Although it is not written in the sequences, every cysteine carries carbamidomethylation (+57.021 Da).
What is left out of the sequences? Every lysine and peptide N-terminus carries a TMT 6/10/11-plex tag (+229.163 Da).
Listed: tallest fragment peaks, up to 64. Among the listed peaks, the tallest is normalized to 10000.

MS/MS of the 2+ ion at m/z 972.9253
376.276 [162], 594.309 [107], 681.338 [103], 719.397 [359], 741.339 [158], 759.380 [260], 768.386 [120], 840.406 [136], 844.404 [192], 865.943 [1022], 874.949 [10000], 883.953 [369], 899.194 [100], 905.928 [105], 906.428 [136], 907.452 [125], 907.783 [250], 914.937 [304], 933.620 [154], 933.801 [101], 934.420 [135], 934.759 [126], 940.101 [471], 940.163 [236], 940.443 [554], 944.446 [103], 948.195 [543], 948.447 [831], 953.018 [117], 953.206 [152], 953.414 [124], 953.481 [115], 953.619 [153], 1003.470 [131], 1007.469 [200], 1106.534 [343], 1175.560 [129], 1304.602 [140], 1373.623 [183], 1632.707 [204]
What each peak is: 376.28: y1 | 594.31: b3 | 681.34: b4 | 741.34: y4-H3PO4 | 840.41: y5-H3PO4 | 844.40: b5 | 1003.47: y6-H3PO4 | 1007.47: b6 | 1106.53: b7 | 1175.56: b8-H3PO4 | 1304.60: b9-H3PO4
Best hit: SNYSYYVS[Phospho]ES[Phospho]K
Match probability: 0.90
Mods: phosphorylation on S8 and phosphorylation on S10
Formula: C75[13C]8H125N15[15N]2O32P2
Calculated monoisotopic mass: 1943.8361 Da
Error: -0.0 ppm
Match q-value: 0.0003
Taxon: Plasmodium falciparum
Measured neutral mass: 1943.836 Da

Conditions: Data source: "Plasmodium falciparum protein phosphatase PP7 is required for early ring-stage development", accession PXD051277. The biological source of the sample is Plasmodium falciparum 3D7. The sample: strain: 3D7 DiCre PP7-HA:loxP; material: schizonts (saponin-lysed parasite pellet); medium: RPMI 1640 with Albumax II in human erythrocytes; extract: SMOAC phosphopeptide enrichment, basic reversed-phase fractionation; tmt channels: vehicle (DMSO) vs rapamycin-induced PP7 disruption, 5 each; fraction: fraction 4. Digestion of the proteins employed trypsin. MS2 spectra: CID, acquired on Orbitrap Eclipse.